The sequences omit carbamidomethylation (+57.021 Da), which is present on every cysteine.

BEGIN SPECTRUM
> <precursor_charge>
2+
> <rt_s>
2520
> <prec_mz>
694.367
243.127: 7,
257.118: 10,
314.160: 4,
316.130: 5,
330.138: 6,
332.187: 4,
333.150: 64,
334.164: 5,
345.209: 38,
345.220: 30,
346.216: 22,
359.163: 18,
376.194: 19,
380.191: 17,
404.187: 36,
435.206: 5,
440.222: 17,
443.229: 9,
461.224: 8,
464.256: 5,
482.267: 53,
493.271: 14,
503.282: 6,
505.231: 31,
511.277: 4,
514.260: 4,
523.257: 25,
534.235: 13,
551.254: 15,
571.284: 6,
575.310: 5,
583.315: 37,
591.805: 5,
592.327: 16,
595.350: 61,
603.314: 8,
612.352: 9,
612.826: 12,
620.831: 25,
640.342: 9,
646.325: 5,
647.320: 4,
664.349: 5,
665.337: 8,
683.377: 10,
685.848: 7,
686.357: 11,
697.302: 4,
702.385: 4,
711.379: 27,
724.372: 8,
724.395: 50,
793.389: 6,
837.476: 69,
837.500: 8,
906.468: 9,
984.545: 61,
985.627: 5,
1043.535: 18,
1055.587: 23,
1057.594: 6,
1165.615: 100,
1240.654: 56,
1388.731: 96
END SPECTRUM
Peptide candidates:
- FGQAFLELHPTK (prob. 0.99)
Mods: none
Formula: C66H98N16O17
Theoretical neutral mass: 1386.7296 Da
Matched intensity: 65%
Backbone bonds with an ion: 9 of 11
Observed mass: 1386.719 Da
Order taken from the database: P10-K12
Fragment matches:
345.209	y3
482.267	y4
595.350	y5
724.395	y6
837.476	y7
984.545	y8
1055.587	y9
592.327	y10^2
1240.654	y11
620.831	y11^2
333.150	b3
404.187	b4
551.254	b5
664.349	b6
793.389	b7
906.468	b8
1043.535	b9
464.256	y4-H2O
1165.615	y10-H2O
583.315	y10-H2O^2
316.130	b3-NH3
534.235	b5-NH3
646.325	b6-H2O
647.320	b6-NH3
376.194	a4
685.848	p-NH3^2
380.191	int ELH
493.271	int LELH
503.282	int FLEL

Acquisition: Proteins were proteolysed with trypsin.